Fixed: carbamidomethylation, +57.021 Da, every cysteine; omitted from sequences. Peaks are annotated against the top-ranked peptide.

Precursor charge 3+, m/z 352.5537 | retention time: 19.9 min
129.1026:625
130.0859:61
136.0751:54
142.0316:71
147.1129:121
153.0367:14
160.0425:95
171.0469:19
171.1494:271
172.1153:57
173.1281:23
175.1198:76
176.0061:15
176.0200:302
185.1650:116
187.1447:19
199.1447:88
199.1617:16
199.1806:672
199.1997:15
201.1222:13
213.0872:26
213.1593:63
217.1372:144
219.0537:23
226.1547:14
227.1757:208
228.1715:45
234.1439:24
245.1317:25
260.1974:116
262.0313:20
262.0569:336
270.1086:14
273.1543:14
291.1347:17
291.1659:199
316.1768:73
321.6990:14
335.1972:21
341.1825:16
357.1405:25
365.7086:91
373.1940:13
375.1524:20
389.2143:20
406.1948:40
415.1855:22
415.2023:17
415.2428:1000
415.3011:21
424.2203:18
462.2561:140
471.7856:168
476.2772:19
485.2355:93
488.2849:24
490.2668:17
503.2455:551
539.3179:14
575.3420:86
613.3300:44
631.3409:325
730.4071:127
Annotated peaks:
y8++ 415.2428
a2 199.1806
y1-H2O 129.1026
y5 503.2455
y6 631.3409
internal-VV-CO 171.1494
b2 227.1757
y3 291.1659
y9++ 471.7856
y7 730.4071
y1 147.1129
internal-IV-CO 185.1650
y5-H2O 485.2355
y7++ 365.7086
internal-VV 199.1447
y6++ 316.1768
internal-IV 213.1593
y1-NH3 130.0859
internal-VK 228.1715
y6-H2O 613.3300
y4 406.1948
internal-PD 213.0872
internal-PDGS 357.1405
y2 234.1439
internal-KPD 341.1825
internal-KP 226.1547
internal-PDG 270.1086
y3-H2O 273.1543
Candidates, best first:
#1 LIVVKPDGSK (confident)
Formula: C48H86N12O14 | Monoisotopic mass: 1054.6386 Da | Explained intensity: 73% | Bond coverage: 9 of 9 | Protein: Lamin-like protein (lmnB, Q54HI5) | Neutral mass: 1054.639 Da | Order not shown by the fragments: none

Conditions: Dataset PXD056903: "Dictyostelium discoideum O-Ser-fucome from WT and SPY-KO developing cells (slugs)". Sample from Dictyostelium discoideum. Sample conditions: strain: AX3; genotype: wild type; treatment: immunoprecipitation with anti-O-Ser-fucose antibody; extract: anti-FOS immunoprecipitate. The proteins had been digested by trypsin. Acquisition details: instrument Q Exactive Plus, fragmentation HCD.